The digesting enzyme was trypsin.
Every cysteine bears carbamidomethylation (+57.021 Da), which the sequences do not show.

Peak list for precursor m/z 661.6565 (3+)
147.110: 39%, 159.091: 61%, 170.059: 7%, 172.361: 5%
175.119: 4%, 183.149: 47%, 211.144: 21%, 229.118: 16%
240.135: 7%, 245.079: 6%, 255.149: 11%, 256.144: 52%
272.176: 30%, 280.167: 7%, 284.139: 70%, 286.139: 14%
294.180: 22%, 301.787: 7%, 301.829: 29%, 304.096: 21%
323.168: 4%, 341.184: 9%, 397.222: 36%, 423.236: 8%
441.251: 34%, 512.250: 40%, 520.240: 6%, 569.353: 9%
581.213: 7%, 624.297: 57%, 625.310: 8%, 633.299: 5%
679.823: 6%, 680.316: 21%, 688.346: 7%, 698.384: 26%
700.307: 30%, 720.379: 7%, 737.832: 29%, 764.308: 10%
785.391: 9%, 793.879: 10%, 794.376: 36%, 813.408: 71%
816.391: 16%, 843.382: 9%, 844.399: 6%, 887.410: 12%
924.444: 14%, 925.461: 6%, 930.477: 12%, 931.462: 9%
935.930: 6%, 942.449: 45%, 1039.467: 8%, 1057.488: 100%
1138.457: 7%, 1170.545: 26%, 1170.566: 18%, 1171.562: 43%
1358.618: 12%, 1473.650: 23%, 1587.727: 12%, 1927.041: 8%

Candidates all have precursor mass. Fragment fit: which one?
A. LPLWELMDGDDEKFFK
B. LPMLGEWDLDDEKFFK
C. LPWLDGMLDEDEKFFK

C.

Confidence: very high, 99%
Assignments:
mz,ion
147.110,y1
294.180,y2
441.251,y3
569.353,y4
698.384,y5
942.449,y7
1057.488,y8
1170.566,y9
1358.618,y11
679.823,y11++
1473.650,y12
793.879,y13++
211.144,b2
397.222,b3
813.408,b7
1170.545,b10
423.236,y3-H2O
341.184,y5-NH3++
924.444,y7-H2O
1039.467,y8-H2O
520.240,y8-H2O++
183.149,a2
229.118,internal LD
256.144,internal PW-CO
284.139,internal PW
286.139,internal LDG
304.096,internal DGM
512.250,internal PWLD
700.307,internal PWLDGM
159.091,imm(W)